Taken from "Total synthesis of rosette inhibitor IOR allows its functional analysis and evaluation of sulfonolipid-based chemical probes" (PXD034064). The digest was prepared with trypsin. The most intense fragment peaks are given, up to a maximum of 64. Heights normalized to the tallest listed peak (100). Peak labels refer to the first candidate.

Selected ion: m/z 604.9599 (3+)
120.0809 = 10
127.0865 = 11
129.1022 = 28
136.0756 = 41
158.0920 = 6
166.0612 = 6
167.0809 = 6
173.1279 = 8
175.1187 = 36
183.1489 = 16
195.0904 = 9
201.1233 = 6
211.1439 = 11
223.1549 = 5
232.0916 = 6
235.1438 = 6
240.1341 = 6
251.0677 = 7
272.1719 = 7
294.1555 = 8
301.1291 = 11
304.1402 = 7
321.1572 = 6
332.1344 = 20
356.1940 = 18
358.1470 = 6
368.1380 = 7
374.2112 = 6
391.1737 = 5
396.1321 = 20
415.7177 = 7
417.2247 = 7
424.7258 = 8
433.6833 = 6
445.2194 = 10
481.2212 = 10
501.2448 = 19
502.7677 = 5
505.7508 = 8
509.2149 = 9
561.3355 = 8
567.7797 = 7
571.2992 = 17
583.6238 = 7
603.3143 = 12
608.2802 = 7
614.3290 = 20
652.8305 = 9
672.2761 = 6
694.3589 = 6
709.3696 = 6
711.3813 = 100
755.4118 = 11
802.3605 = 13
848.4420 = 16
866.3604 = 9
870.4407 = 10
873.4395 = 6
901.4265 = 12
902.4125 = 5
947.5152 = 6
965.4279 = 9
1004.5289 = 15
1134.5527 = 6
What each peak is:
175.1187  y1 +R
501.2448  y3 +YY
614.3290  y4 +L
711.3813  y5 +P
356.1940  y5++
848.4420  y6 +H
424.7258  y6++
947.5152  y7 +V
1004.5289  y8 +G
502.7677  y8++
571.2992  y9++ +H
652.8305  y10++ +Y
709.3696  y11++ +L
396.1321  b3 +[-17.0265]-QM[+15.9949]H
509.2149  b4 +L
672.2761  b5 +Y
866.3604  b7 +HG
433.6833  b7++
965.4279  b8 +V
158.0920  y1-NH3
321.1572  y2-NH3
694.3589  y5-NH3
332.1344  b3-CH4SO
445.2194  b4-CH4SO
608.2802  b5-CH4SO
802.3605  b7-CH4SO
901.4265  b8-CH4SO
368.1380  a3
481.2212  a4
583.6238  prec-CH4SO+++
183.1489  PL-CO internal
211.1439  PL internal
294.1555  HGV internal
301.1291  YH internal
136.0756  imm(Y)
Shortlist:
#1 [-17.0265]-QM[+15.9949]HLYHGVHPLYYR (confidence 99%)
Monoisotopic mass: 1811.8566 Da | Precursor mass error: +0.7 ppm | Backbone bonds with an ion: 10 of 13 | Source protein: Pyruvate kinase (PTSG_00497, F2TWM6) | Residues: 459-472 | Measured neutral mass: 1811.858 Da